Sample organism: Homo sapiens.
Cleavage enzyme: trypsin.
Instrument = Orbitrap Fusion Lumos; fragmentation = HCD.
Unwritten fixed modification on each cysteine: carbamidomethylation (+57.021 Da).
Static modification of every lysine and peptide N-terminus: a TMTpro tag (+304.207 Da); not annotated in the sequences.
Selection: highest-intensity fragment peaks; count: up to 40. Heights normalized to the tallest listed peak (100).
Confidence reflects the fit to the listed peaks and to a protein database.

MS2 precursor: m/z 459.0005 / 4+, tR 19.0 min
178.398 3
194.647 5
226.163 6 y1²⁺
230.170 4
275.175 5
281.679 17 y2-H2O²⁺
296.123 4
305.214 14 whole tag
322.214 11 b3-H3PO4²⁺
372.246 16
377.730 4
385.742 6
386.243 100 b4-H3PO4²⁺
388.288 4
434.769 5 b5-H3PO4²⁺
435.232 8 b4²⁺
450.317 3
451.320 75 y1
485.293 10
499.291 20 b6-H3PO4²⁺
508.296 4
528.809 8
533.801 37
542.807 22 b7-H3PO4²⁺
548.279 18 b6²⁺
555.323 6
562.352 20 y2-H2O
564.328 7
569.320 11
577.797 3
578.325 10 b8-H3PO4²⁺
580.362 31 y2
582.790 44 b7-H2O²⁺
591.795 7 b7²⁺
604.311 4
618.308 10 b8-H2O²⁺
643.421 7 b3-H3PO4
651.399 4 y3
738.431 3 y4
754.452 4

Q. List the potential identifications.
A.
#1 RLS[+79.9663]QPESAEK	99%

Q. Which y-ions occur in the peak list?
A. y1, y2, y3 and y4.